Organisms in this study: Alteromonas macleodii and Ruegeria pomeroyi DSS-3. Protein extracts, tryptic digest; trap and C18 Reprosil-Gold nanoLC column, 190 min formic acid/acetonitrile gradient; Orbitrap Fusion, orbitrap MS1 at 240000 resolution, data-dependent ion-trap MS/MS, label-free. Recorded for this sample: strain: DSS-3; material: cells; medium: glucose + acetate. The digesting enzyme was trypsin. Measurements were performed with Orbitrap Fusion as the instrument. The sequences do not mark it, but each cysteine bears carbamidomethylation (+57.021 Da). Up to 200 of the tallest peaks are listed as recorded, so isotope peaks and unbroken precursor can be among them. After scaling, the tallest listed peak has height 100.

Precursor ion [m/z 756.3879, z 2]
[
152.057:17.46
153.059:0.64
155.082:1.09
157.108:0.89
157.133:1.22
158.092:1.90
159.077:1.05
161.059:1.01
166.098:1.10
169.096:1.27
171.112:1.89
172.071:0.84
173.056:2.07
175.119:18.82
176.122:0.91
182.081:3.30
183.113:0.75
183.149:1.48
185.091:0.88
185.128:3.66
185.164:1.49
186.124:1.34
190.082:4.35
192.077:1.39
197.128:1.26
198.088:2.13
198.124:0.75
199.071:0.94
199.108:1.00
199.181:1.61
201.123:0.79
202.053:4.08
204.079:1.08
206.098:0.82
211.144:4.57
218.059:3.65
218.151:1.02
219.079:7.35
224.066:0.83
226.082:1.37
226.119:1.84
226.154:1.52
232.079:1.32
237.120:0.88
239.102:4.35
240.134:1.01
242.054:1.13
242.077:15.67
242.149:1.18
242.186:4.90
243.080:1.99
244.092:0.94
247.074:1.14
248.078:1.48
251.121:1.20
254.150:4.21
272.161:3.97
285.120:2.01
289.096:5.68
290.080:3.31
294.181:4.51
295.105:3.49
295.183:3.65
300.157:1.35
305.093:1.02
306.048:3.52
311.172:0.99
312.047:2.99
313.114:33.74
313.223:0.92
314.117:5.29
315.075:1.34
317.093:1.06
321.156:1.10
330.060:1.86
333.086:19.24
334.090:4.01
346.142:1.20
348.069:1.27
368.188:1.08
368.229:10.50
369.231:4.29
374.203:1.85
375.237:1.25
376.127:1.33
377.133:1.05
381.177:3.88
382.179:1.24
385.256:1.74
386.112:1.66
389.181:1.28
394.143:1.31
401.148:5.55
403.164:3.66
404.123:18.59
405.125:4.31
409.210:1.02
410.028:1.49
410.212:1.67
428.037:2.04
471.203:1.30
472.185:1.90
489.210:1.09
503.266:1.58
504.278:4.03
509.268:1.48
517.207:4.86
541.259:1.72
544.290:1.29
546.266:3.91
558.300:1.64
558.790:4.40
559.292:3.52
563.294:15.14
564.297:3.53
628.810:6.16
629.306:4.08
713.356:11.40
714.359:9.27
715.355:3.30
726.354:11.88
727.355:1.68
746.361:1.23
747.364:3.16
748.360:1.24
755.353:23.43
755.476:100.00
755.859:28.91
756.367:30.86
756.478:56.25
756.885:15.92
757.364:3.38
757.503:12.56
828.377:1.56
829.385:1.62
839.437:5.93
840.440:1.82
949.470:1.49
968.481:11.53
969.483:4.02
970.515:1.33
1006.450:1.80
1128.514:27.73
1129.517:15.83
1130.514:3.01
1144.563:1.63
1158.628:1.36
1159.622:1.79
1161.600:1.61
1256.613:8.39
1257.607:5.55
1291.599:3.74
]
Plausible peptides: {"AAIKCEIYPQYR": "99%"}
PTMs: only the fixed ones; Formula: C68H106N18O19S; Monoisotopic mass: 1510.7602 Da; Intensity explained: 20%; Organism: Ruegeria pomeroyi
Labelled peaks:
157.108: y1-H2O
158.092: y1-NH3
175.119: y1
176.122: y1 isotope
313.223: int AIK
321.156: y2-NH3
389.181: int YPQ
403.164: int CEI
544.290: b5
546.266: y4-NH3
563.294: y4
564.297: y4 isotope
628.810: y9++
629.306: y9++ isotope
726.354: y5
727.355: y5 isotope
839.437: y6
840.440: y6 isotope
949.470: b8
968.481: y7
969.483: y7 isotope
1128.514: y8
1129.517: y8 isotope
1130.514: y8 2nd isotope
1256.613: y9
1257.607: y9 isotope